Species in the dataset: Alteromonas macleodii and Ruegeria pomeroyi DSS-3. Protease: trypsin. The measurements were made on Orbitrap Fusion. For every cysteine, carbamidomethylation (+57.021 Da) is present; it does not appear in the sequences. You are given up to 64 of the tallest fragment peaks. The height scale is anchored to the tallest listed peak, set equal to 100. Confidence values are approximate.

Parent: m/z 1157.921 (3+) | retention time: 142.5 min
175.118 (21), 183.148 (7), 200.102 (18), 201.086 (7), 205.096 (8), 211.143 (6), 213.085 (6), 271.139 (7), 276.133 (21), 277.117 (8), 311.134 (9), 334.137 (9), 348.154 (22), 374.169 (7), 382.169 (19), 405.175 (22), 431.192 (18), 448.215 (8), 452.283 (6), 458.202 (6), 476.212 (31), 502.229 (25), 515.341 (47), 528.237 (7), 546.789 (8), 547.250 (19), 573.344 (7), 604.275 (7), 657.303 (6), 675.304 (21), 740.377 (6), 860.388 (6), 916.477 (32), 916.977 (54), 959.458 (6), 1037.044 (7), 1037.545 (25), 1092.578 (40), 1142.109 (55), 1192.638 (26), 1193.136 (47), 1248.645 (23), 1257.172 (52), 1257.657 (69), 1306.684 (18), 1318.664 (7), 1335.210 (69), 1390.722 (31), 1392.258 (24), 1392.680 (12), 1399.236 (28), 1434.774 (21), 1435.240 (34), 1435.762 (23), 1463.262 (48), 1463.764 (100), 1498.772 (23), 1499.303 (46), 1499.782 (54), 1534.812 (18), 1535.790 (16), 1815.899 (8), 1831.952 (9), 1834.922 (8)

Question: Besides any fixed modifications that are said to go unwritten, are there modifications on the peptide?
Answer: No, there is none to report.

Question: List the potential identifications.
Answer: AGFEAAGAQGVETPILQPAETLLDLYGEDIRAR (0.90)

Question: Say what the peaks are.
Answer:
1463.764 → y27++ isotope
1335.210 → y24++
1142.109 → y20++
916.977 → y16++ isotope
1257.172 → y22++
1463.262 → y27++
515.341 → y4+
1193.136 → y21++ isotope
1092.578 → y9+
916.477 → y16++
1390.722 → y25-NH3++
476.212 → b5+
1399.236 → y25++
1192.638 → y21++
1498.772 → y28++
1248.645 → y22-NH3++
405.175 → b4+
348.154 → int(FEA)
276.133 → b3+
675.304 → b8+
175.118 → y1+
1434.774 → y26++
547.250 → b6+
200.102 → int(AQ)
1534.812 → y13+
1306.684 → y23++
1831.952 → y16+
334.137 → int(GFE)
277.117 → int(FE)
205.096 → int(GF)
448.215 → a5+
546.789 → y9++
271.139 → int(AAGA)
183.148 → int(PI-CO)
201.086 → int(EA)
604.275 → b7+
1037.044 → y18++
458.202 → b5-H2O+
657.303 → b8-H2O+
860.388 → b10+
452.283 → int(PILQ)
211.143 → int(PI)
959.458 → b11+

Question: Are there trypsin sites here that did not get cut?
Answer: 1, C-terminal to R31.

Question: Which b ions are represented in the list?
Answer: b3, b4, b5, b6, b7, b8, b10 and b11.

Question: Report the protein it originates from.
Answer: Histidine--tRNA ligase (SPO0668, Q5LVN2, Ruegeria pomeroyi), residues 16 to 48.

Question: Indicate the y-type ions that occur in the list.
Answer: y1, y4, y9, y13, y16, y18, y20, y21, y22, y23, y24, y25, y26, y27 and y28.